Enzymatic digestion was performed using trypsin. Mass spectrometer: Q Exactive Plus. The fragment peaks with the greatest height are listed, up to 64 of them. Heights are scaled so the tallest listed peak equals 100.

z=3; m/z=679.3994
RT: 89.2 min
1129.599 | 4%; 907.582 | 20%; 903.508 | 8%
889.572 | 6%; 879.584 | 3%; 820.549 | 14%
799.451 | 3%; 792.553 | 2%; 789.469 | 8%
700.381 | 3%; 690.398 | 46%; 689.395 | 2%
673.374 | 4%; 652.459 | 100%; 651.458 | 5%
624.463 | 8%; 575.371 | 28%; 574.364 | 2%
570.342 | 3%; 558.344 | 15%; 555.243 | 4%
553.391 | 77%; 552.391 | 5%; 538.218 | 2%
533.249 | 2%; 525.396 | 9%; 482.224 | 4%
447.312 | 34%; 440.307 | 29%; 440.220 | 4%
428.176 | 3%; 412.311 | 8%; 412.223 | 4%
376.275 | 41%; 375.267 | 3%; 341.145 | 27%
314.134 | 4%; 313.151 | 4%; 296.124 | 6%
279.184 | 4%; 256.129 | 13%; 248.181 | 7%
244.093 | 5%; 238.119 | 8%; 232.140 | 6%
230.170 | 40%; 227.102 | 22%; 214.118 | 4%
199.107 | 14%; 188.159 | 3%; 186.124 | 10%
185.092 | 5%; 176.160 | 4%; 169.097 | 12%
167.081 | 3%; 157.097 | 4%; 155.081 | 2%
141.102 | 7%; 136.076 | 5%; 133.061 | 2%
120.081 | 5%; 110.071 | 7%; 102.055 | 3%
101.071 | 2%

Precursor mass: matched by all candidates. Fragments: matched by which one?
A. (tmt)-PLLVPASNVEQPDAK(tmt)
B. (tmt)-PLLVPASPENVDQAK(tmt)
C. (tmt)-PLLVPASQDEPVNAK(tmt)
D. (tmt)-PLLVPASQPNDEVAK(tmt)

Best fit: B

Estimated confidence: 0.99
Peaks accounted for: 101.071 -> imm(Q) | 102.055 -> imm(E) | 141.102 -> int(PA-CO) | 157.097 -> int(SP-CO) | 167.081 -> int(SP-H2O) | 169.097 -> int(PA) | 185.092 -> int(SP) | 186.124 -> int(NV-CO) | 199.107 -> int(PE-CO) | 214.118 -> int(NV) | 227.102 -> int(PE) | 230.170 -> intact tag | 238.119 -> int(PAS-H2O) | 244.093 -> int(EN) | 256.129 -> int(PAS) | 296.124 -> int(SPE-H2O) | 314.134 -> int(SPE) | 341.145 -> int(PEN) | 376.275 -> y_1 | 412.311 -> a_2 | 428.176 -> int(SPEN) | 440.307 -> b_2 | 447.312 -> y_2 | 482.224 -> int(PASPE) | 525.396 -> a_3 | 553.391 -> b_3 | 555.243 -> int(PENVD) | 558.344 -> y_3-NH3 | 575.371 -> y_3 | 624.463 -> a_4 | 652.459 -> b_4 | 673.374 -> y_4-NH3 | 690.398 -> y_4 | 789.469 -> y_5 | 792.553 -> a_6 | 820.549 -> b_6 | 879.584 -> a_7 | 889.572 -> b_7-H2O | 903.508 -> y_6 | 907.582 -> b_7 | 1129.599 -> y_8